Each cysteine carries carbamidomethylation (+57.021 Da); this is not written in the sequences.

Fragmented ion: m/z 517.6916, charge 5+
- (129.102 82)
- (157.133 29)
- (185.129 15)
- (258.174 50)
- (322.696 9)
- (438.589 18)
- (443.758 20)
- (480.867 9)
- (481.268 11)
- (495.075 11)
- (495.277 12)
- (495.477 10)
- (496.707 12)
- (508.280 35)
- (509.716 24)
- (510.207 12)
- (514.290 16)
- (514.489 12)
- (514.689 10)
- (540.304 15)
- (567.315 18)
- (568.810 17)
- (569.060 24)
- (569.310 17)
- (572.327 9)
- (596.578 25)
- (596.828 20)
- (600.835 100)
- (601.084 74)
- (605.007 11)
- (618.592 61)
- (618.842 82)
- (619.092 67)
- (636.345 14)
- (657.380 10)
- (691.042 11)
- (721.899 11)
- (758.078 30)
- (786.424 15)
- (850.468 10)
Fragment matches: 258.174 (y4++), 322.696 (y5++ +E), 443.758 (y7++ +LE), 508.280 (y8++ +E), 572.327 (y9++ +K), 600.835 (y10++ +G), 657.380 (y11++ +I), 438.589 (y11+++), 721.899 (y12++ +E), 786.424 (y13++ +E), 850.468 (y14++ +K), 567.315 (y14+++), 605.007 (y15+++ +L), 758.078 (y19+++), 480.867 (y20^5 +K), 495.075 (y21^5 +A), 185.129 (b2 +LA), 636.345 (b11++), 481.268 (b13+++ +IG), 157.133 (a2), 514.290 (parent-NH3^5), 495.277 (y21^5 isotope), 495.477 (y21^5 2nd isotope), 514.489 (parent-NH3^5 isotope), 514.689 (parent-NH3^5 2nd isotope)
Proposed peptides:
* LAKDSEKLKEEIGKELEELRAR | 99%
Mods: none | Formula: C111H194N32O38 | Share of listed intensity explained: 48% | Protein match: Apolipoprotein A-IV (APOA4, P06727) | Position in protein: 91-112

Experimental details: The sample was obtained from Homo sapiens. Experimental condition: run type: fraction series; material: ureter tissue; clinical group: healthy; extract: whole tissue protein extract, OFFGel isoelectric focusing prefractionation, tryptic digest; method: Q Exactive, 120 min reversed-phase gradient, DDA; fraction: OFFGel fraction 3. Proteins were proteolysed with trypsin. For these spectra the fragmentation method was HCD.